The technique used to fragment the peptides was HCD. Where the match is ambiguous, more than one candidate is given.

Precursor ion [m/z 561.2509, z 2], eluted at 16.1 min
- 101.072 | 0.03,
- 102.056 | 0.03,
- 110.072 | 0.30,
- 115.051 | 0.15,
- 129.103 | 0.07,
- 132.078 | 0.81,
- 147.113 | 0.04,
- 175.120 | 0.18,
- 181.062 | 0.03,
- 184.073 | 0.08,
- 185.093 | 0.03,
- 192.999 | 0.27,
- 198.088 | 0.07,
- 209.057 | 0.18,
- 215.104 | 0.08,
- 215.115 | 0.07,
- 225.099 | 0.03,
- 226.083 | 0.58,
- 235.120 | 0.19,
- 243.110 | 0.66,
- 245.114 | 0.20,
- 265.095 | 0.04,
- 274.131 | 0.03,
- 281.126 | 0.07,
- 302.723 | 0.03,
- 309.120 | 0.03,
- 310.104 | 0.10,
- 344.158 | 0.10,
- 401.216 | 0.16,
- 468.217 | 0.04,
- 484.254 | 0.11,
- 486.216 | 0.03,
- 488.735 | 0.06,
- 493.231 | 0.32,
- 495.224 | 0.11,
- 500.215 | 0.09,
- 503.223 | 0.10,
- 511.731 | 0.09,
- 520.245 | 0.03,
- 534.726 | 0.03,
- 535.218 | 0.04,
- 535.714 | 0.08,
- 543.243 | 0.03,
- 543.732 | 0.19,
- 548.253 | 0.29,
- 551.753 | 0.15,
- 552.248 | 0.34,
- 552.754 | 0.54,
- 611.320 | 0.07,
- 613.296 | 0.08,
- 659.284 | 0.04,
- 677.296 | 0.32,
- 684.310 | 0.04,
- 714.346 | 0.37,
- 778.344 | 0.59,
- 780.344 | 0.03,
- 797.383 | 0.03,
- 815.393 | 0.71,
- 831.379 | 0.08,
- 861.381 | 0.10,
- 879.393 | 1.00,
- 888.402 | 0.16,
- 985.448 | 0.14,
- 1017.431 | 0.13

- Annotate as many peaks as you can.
  245.114	y2
401.216	y3
548.253	y4
677.296	y5
778.344	y6
879.393	y7
243.110	b2
344.158	b3
484.254	y4-CH4SO
613.296	y5-CH4SO
659.284	y5-H2O
714.346	y6-CH4SO
815.393	y7-CH4SO
861.381	y7-H2O
495.224	y8-H2O²⁺
225.099	b2-H2O
226.083	b2-NH3
215.115	a2
552.248	prec-H2O²⁺
101.072	immonium Q
102.056	immonium E

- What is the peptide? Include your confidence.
  1. NQTTEM[+15.9949]RPE	99%
Another precursor seems to contribute: HPGFHQEDR (2+), giving y1 175.120, b2 235.120, y5 684.310, y6 831.379, y7 888.402, y8 985.448